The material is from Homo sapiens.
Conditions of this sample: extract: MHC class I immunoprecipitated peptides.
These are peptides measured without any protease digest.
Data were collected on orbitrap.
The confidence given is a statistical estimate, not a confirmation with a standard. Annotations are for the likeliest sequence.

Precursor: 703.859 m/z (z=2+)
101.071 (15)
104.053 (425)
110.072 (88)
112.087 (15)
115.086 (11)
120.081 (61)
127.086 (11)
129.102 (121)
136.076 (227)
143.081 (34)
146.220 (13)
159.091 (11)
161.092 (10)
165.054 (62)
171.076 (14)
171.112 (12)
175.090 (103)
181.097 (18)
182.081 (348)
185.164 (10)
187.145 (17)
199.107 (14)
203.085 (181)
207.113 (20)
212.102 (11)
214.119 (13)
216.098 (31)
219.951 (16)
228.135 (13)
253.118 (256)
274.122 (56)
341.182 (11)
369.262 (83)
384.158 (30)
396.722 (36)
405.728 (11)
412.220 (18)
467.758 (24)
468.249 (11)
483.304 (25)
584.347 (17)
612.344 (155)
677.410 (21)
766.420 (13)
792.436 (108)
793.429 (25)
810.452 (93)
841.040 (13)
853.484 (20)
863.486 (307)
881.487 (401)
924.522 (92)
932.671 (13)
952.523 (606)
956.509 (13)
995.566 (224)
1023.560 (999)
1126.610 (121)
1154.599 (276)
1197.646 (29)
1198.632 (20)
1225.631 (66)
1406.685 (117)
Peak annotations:
104.053: immonium M
112.087: immonium R-17
115.086: int AA-28
136.076: immonium Y
143.081: int AA
171.112: int PT-28
175.090: int AM-28
181.097: int PT-18
182.081: y1
199.107: int PT
203.085: int AM
214.119: int AAA
228.135: int IN
253.118: y2
274.122: int AAM
341.182: int PTAA
369.262: b3
384.158: y3
396.722: b7-18(2+)
405.728: b7(2+)
412.220: int PTAAA
467.758: b9-18(2+)
468.249: b9-17(2+)
483.304: b4
612.344: b5
792.436: b7-18
793.429: b7-17
810.452: b7
881.487: b8
924.522: a9
952.523: b9
995.566: a10
1023.560: b10
1126.610: a11
1154.599: b11
1197.646: a12
1225.631: b12
Matches:
- RVINEPTAAAMAY (prob. 0.99)
Modified residues: none
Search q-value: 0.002
Observed mass: 1405.703 Da
Residues the ladder does not order: R1-I3, P6-T7